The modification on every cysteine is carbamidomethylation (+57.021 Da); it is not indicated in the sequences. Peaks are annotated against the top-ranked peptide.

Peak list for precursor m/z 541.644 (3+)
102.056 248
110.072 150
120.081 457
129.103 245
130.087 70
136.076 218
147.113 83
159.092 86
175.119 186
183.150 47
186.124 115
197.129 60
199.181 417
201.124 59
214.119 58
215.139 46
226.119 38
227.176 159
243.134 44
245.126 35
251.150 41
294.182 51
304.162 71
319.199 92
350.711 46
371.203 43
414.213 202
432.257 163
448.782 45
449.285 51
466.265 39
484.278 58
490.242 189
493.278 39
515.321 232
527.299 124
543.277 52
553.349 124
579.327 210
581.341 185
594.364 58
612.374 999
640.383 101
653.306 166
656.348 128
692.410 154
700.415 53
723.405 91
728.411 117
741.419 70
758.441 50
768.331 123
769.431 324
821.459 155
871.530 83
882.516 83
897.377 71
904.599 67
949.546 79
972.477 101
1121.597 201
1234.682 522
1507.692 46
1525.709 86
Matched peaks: imm. E at 102.056, imm. H at 110.072, y1-H2O at 129.103, y1-NH3 at 130.087, imm. Y at 136.076, y1 at 147.113, y2-NH3 at 201.124, internal PPV at 294.182, y3 at 319.199, b3 at 414.213, internal PPVTA at 466.265, internal HLLE at 493.278, y5 at 515.321, b4 at 527.299, y6-H2O at 594.364, y6 at 612.374, b5 at 640.383, y7-H2O at 723.405, y7 at 741.419, b6 at 769.431, b7 at 882.516
Rank 1: LYHLLELEPPVTAK
Reliability: 99%
Alternative assignments: none close
Modified residues: none
Molecular formula: C77H123N17O21
Monoisotopic mass: 1621.9079 Da
Explained intensity: 41%
Backbone bonds with an ion: 9 of 13
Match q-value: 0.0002
Species: Trypanosoma brucei
Precursor neutral mass: 1621.910 Da
Order taken from the database: L1-H3, P10-V11, T12-A13

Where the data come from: Sample species: Trypanosoma brucei. Sample conditions: material: cells; time: bloodstream form. The protease here was trypsin. For these measurements the instrument was Q Exactive. The peak lists were processed by MaxQuant, which moves fragments of known charge to their 1+ m/z.